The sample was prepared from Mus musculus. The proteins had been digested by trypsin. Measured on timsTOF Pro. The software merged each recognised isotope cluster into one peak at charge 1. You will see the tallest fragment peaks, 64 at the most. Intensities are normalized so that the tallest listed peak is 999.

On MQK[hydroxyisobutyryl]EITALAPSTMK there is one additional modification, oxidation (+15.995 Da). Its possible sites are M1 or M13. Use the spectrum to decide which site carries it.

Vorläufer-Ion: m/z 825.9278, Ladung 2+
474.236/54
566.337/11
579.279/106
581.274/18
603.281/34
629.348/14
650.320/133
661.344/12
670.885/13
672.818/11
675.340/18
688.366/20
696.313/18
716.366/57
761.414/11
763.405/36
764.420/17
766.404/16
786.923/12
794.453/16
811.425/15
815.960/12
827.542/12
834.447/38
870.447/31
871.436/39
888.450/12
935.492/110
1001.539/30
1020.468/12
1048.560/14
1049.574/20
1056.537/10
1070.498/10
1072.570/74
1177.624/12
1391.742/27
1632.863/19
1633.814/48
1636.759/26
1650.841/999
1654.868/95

Answer: M13 (MQK[hydroxyisobutyryl]EITALAPSTM[Oxidation]K). For y5 at 579.279, y6 at 650.320 and y9 at 935.492, M13 gives a match and placement on M1 gives none.

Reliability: 0.90
Peak identities: 474.236 (b3) | 579.279 (y5) | 603.281 (b4) | 650.320 (y6) | 688.366 (a5) | 716.366 (b5) | 763.405 (y7) | 834.447 (y8) | 870.447 (b7-18) | 871.436 (b7-17) | 888.450 (b7) | 935.492 (y9) | 1001.539 (b8) | 1048.560 (y10) | 1072.570 (b9) | 1177.624 (y11) | 1391.742 (y12) | 1650.841 (precursor)